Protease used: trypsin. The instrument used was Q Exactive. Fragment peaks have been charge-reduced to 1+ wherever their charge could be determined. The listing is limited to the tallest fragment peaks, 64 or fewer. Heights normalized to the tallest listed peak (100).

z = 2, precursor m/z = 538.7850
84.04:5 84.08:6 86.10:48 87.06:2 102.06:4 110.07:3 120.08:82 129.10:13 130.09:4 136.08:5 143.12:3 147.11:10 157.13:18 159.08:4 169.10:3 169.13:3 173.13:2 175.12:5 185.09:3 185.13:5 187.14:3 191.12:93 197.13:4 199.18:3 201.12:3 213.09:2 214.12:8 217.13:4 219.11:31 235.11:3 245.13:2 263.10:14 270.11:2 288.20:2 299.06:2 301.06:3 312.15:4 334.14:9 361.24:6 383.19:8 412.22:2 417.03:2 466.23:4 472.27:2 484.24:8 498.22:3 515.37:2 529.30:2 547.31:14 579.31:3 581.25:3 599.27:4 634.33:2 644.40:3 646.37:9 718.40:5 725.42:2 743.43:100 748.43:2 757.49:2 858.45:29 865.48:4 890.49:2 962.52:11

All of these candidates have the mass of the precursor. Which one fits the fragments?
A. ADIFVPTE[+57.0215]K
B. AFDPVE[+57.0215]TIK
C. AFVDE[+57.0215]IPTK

Answer B: AFDPVE[+57.0215]TIK. The number of matched b and y ions is 2 for A, 8 for B and 3 for C.

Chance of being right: 0.90
Fragment assignments: 84.08 (Imm-K-NH3) | 86.10 (Imm-L/I) | 120.08 (Imm-F) | 129.10 (y1-H2O) | 130.09 (y1-NH3) | 147.11 (y1) | 169.13 (internal PV-CO) | 185.09 (internal DP-CO) | 191.12 (a2) | 197.13 (internal PV) | 213.09 (internal DP) | 219.11 (b2) | 235.11 (internal FD-CO) | 263.10 (internal FD) | 312.15 (internal DPV) | 334.14 (b3) | 361.24 (y3) | 383.19 (internal PVE[+57.0215]) | 484.24 (internal PVE[+57.0215]T) | 498.22 (internal DPVE[+57.0215]) | 529.30 (y4-H2O) | 547.31 (y4) | 646.37 (y5) | 725.42 (y6-H2O) | 743.43 (y6) | 858.45 (y7)